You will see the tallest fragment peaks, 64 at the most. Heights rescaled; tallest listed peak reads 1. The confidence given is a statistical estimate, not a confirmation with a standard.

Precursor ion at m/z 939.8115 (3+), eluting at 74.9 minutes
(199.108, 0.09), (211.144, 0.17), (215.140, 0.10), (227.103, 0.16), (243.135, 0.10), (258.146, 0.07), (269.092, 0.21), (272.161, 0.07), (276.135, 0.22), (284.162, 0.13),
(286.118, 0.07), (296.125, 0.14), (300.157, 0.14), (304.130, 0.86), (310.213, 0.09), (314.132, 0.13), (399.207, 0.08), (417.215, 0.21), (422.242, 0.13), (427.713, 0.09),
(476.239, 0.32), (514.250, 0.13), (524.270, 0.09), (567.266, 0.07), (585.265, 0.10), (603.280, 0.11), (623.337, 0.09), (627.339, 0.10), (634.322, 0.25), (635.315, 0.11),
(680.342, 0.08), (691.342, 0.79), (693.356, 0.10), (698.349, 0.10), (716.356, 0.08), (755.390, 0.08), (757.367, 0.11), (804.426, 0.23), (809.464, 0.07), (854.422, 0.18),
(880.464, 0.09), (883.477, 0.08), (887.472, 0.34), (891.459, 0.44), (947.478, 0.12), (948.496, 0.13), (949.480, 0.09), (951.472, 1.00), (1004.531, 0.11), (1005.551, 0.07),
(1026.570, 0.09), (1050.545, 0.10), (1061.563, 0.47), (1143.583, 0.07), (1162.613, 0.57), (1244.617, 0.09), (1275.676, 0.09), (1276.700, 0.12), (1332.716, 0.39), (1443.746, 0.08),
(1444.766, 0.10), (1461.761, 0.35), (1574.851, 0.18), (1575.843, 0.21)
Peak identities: 757.367 = y7, 854.422 = y8 +P, 427.713 = y8(2+), 951.472 = y9 +P, 476.239 = y9(2+), 1050.545 = y10 +V, 514.250 = b5, 627.339 = b6 +L, 755.390 = b7 +Q, 1143.583 = b11, 1244.617 = b12 +T, 887.472 = y9-CH4SO
Proposed peptides:
1. EAEALLQSMGLTPESPIVPPPM[Oxidation]SPSSK[Label:13C(6)15N(2)] - 90%
Formula: C116[13C]6H201N27[15N]2O42S2
Bond coverage: 9 of 26
Organism: Homo sapiens
Order not shown by the fragments: E1-L5, S8-L11, P13-I17, P21-K27

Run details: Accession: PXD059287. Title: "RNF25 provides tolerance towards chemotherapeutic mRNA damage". The biological source of the sample is Homo sapiens. Recorded for this sample: strain: HAP1; material: cells; dose: 5 µM; time: 4 hours; extract: diGly (ubiquitin remnant) peptide enrichment. Proteolytic enzyme: trypsin. Spectra were acquired by HCD fragmentation; the instrument was Q Exactive Plus.